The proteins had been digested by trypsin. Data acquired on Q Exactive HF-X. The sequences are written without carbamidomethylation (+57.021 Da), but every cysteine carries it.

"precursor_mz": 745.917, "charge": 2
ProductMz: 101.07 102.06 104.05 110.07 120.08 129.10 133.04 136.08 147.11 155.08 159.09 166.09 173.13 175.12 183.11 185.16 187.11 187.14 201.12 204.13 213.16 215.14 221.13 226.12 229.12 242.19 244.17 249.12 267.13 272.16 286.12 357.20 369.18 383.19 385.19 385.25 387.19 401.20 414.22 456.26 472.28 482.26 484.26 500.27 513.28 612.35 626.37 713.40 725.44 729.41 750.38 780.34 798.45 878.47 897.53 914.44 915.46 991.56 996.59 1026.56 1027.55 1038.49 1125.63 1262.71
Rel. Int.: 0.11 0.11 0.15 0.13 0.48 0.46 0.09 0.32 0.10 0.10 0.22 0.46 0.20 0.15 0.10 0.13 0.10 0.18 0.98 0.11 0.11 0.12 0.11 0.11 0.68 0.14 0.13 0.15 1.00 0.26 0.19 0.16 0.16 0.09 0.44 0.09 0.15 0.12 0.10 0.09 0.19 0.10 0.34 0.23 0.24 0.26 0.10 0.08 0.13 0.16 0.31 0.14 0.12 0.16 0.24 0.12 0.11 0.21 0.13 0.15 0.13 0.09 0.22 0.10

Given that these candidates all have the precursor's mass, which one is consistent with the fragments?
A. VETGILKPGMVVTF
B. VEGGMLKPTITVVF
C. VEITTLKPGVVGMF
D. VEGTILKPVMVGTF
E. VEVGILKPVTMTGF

A; VETGILKPGMVVTF. Matched b and y ions per candidate: 11 for A, 4 for B, 3 for C, 9 for D and 3 for E.

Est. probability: 99%
Peaks accounted for: 166.09 (y1); 267.13 (y2); 750.38 (y7); 878.47 (y8); 991.56 (y9); 1262.71 (y12); 229.12 (b2); 387.19 (b4); 500.27 (b5); 1026.56 (b10); 1125.63 (b11); 249.12 (y2-H2O); 369.18 (b4-H2O); 482.26 (b5-H2O); 201.12 (a2); 472.28 (a5); 155.08 (internal PG); 242.19 (internal LK); 272.16 (internal TGI); 385.19 (internal PGMV); 385.25 (internal TGIL); 401.20 (internal ETGI); 414.22 (internal KPGM); 484.26 (internal PGMVV); 102.06 (immonium E); 104.05 (immonium M); 120.08 (immonium F)